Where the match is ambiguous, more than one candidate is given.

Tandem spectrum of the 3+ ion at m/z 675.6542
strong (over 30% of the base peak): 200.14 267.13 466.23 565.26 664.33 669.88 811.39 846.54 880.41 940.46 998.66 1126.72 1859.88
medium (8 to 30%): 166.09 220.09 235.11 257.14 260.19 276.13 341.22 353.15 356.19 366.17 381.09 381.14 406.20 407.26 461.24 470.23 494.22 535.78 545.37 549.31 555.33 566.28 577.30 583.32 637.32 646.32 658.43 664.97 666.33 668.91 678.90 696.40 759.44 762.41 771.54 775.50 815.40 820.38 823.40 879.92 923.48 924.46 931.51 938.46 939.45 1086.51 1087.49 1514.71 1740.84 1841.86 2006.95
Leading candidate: KDFSSVFQYLREEETF
P(correct): 90%
Modified residues: none
Molecular formula: C93H133N21O30
Precursor mass error: -5.9 ppm
Matched intensity: 35%
Bond coverage: 7 of 15
Protein: 3-hydroxyisobutyrate dehydrogenase, mitochondrial (Hibadh, P29266)
Protein positions: 320-335
Protein's organism: Rattus norvegicus
Residues whose order the peaks leave open: K1-S5, Y9-E13
Peaks accounted for: 166.09 y1 +F, 267.13 y2 +T, 1086.51 y8, 565.26 b5, 664.33 b6 +V, 811.39 b7 +F, 406.20 b7(2+), 939.45 b8 +Q, 470.23 b8(2+), 815.40 b13(2+), 879.92 b14(2+) +E, 1859.88 b15 +T, 646.32 b6-H2O, 1740.84 b14-H2O, 1841.86 b15-H2O

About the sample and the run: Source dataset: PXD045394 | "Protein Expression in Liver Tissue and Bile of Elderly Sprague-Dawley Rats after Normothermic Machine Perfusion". Taxonomy: Rattus norvegicus. The sample: strain: Sprague-Dawley; material: liver tissue. Enzymatic digestion was performed using trypsin. Spectra were acquired on impact II.